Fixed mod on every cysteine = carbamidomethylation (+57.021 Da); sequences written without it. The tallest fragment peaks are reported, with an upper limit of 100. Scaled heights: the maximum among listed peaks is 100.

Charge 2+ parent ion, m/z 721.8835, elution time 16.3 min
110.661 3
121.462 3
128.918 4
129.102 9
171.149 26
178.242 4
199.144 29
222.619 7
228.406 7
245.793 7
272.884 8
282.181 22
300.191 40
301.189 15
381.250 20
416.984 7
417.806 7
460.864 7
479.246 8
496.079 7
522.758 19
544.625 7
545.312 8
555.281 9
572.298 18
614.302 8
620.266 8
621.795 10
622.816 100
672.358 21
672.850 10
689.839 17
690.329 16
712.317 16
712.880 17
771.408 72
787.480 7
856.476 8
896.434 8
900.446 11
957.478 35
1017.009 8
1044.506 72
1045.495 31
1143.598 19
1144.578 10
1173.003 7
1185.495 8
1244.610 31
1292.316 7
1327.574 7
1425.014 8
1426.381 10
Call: VVTVSGEPEQNRK (99%)
PTMs: none
Formula: C60H103N19O22
Matched intensity: 66%
Bonds covered: 7 of 12
Order taken from the database: P8-E9, Q10-K13
Ions assigned: 129.102 y1-H2O, 171.149 a2, 199.144 b2, 282.181 b3-H2O, 300.191 b3, 381.250 b4-H2O, 479.246 y8++, 522.758 y9++, 545.312 y4, 572.298 y10++, 614.302 y11-NH3++, 622.816 y11++, 672.358 b7, 712.880 precursor-H2O++, 771.408 y6, 900.446 y7, 957.478 y8, 1044.506 y9, 1143.598 y10, 1244.610 y11

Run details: Sample details: run type: standard. Peptides were fragmented with HCD. No biological sample was used; the peptides were synthesised.